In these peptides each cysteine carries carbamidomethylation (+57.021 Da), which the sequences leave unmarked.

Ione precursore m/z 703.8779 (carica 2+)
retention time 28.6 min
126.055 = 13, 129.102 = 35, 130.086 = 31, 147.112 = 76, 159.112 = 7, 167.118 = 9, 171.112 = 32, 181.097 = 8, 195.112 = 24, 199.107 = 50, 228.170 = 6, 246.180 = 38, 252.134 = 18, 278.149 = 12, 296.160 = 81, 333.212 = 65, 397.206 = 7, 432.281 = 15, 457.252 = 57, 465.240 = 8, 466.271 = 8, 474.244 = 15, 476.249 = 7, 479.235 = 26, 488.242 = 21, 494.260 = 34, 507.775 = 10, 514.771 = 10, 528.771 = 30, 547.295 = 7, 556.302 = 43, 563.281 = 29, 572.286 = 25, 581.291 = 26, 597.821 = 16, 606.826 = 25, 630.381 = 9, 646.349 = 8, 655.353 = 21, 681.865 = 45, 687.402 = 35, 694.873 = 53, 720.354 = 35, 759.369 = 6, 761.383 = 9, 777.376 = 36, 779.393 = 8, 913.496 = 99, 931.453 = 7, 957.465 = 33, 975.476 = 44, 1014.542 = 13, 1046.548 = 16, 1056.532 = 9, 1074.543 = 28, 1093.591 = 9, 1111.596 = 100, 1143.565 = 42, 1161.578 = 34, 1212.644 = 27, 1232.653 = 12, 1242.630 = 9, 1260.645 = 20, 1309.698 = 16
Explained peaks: 1111.596 -> y11; 913.496 -> y9; 296.160 -> b3; 147.112 -> y1; 333.212 -> y3; 457.252 -> y9^2+; 694.873 -> parent-18^2+; 199.107 -> internal-PT; 975.476 -> b10; 556.302 -> y11^2+; 1143.565 -> b12-18; 246.180 -> y2; 777.376 -> b8; 687.402 -> y7; 129.102 -> y1-18; 720.354 -> b7; 494.260 -> b5; 1161.578 -> b12; 957.465 -> b10-18; 171.112 -> internal-PT-28; 130.086 -> y1-17; 1074.543 -> b11; 1212.644 -> y12; 581.291 -> internal-PEGPTV; 606.826 -> y12^2+; 195.112 -> b2; 655.353 -> y13^2+; 1260.645 -> b13; 597.821 -> y12-18^2+; 1046.548 -> a11; 1309.698 -> y13; 432.281 -> y4; 1014.542 -> y10; 278.149 -> b3-18; 1232.653 -> a13; 507.775 -> y10^2+; 1242.630 -> b13-18; 630.381 -> y6; 167.118 -> a2; 1056.532 -> b11-18; 1093.591 -> y11-18; 646.349 -> y13-18^2+; 181.097 -> internal-PT-18; 476.249 -> b5-18; 397.206 -> internal-PTPT; 547.295 -> y11-18^2+; 759.369 -> b8-18; 228.170 -> y2-18
Peptide: PPTPTPEGPTVSVK
ID confidence: 0.99
Close rivals: none found
Theoretical neutral mass: 1405.7453 Da; Cleavages seen: 11 of 13

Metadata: Experimental condition: run type: standard. The peptide ions were fragmented by HCD. No biological sample was used; the peptides were synthesised.